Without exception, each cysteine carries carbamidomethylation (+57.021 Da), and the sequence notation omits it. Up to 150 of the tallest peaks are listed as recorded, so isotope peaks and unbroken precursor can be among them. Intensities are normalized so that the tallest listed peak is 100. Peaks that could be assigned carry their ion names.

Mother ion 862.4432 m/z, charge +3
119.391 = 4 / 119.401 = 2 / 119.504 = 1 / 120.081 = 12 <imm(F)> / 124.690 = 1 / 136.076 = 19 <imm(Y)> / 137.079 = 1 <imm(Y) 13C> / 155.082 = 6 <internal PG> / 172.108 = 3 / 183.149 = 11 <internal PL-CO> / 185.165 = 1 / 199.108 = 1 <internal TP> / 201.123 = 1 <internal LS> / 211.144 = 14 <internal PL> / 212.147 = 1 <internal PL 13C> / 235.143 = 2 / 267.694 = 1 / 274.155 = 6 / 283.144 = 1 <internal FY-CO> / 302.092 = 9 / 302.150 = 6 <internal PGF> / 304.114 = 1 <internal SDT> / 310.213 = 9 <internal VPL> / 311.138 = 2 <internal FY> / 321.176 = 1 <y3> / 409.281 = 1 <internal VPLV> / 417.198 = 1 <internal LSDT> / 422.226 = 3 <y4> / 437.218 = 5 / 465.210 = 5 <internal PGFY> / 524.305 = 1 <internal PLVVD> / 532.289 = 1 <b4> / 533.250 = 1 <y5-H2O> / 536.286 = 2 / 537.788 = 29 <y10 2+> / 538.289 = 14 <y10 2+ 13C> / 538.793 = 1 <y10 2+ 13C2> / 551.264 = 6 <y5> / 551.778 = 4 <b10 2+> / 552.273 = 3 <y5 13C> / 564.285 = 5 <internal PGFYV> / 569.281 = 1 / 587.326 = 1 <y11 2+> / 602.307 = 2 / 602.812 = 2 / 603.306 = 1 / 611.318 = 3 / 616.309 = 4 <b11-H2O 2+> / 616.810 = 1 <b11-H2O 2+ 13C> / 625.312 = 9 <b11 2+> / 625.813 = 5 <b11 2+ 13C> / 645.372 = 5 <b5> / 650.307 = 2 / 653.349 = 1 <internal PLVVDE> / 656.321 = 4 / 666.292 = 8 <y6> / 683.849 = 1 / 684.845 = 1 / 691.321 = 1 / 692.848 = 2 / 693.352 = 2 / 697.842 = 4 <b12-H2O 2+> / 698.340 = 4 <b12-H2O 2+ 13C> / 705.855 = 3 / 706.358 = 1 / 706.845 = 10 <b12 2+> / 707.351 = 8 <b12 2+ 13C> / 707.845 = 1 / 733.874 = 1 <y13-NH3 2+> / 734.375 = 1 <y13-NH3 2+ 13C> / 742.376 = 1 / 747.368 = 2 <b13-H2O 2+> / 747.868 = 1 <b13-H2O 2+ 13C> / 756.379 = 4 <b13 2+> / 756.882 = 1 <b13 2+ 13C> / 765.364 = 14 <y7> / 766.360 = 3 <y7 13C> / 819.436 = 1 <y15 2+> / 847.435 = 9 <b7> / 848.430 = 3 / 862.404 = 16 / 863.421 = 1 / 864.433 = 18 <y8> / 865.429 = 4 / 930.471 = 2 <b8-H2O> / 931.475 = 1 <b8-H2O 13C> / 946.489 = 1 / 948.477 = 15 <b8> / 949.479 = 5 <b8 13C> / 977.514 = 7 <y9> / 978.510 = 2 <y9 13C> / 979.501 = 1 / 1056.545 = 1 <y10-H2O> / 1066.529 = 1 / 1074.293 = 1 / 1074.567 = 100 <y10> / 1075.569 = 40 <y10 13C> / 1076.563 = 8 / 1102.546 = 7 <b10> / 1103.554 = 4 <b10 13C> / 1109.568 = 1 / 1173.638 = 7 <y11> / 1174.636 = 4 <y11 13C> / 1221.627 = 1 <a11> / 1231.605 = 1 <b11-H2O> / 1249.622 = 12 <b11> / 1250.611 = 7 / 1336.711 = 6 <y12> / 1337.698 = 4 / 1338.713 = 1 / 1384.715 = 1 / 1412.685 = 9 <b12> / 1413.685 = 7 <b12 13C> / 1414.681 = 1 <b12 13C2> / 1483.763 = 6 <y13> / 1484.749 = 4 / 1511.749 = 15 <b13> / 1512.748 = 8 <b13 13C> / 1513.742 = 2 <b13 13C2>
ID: FRDLLSDTPGFYVPLVVDETSSK
ID confidence: 0.99
Modifications: none; Share of listed intensity explained: 82%; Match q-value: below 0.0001

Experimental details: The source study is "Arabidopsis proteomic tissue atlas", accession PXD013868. Organism: Arabidopsis thaliana. The proteins were cleaved with trypsin. Tandem mass spectra were obtained on Q Exactive HF by means of HCD fragmentation.